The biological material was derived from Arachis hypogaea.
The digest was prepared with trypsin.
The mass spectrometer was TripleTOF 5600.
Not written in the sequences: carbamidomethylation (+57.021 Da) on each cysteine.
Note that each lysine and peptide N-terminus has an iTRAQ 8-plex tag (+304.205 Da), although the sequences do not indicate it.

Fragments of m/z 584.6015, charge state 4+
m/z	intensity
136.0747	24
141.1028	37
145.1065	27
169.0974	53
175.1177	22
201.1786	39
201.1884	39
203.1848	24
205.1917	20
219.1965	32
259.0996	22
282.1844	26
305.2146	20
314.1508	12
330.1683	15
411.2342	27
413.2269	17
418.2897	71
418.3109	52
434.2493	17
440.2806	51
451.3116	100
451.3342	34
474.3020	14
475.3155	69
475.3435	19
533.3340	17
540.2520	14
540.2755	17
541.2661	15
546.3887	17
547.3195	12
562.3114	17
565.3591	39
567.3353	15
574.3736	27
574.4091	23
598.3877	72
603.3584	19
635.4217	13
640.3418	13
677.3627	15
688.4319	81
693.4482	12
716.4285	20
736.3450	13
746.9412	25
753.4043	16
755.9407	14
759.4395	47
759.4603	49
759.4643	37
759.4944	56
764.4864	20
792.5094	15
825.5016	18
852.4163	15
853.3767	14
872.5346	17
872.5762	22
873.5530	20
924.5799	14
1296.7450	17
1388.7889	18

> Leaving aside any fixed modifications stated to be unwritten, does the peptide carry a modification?
No modification to report.

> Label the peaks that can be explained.
451.3116 -> y1, 598.3877 -> y2, 825.5016 -> y4, 924.5799 -> y5, 418.2897 -> b1, 475.3155 -> b2, 574.3736 -> b3, 688.4319 -> b4, 759.4643 -> b5, 872.5346 -> b6, 546.3887 -> a3

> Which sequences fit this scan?
IGVNAIPAIEEVNIFK (0.99)

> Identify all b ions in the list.
b1, b2, b3, b4, b5 and b6.

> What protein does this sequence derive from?
Nascent polypeptide-associated complex subunit beta (Ahy_A03g016874, A0A445E4V3), residues 46 to 61; it is shared, with other genes numbering 3.